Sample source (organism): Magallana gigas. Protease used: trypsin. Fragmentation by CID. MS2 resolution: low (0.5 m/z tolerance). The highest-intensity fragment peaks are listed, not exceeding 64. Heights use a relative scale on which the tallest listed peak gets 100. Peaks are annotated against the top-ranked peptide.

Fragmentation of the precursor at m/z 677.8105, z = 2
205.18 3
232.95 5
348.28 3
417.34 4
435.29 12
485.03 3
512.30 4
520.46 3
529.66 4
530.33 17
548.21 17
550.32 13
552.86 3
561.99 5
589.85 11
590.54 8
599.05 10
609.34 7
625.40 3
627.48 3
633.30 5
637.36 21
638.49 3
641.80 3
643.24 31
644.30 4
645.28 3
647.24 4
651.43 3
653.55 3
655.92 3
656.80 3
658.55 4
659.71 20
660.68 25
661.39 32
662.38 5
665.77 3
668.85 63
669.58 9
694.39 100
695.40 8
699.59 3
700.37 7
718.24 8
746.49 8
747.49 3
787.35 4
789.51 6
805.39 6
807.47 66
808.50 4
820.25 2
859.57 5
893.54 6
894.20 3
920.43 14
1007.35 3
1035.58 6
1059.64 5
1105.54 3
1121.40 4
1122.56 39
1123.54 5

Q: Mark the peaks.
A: y3 (348.28) | y5 (550.32) | y6 (637.36) | y7 (694.39) | y8 (807.47) | y10 (1035.58) | y11 (1122.56) | y12^2 (627.48) | b5 (548.21) | b6 (661.39) | b8 (805.39) | b10 (1007.35) | b11 (1121.40) | y8-H2O (789.51) | y11-NH3 (1105.54) | b5-H2O (530.33) | b7-H2O (700.37) | b8-H2O (787.35) | a2 (205.18) | y4 or b4 (435.29) | b9 or y9 (920.43) | precursor-H2O^2 (668.85) | y6 13C (638.49) | b6 13C (662.38) | y7 13C (695.40) | y8 13C (808.50) | y11 13C (1123.54)

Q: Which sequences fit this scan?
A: TMSDILGSDSNSK (prob. 99%)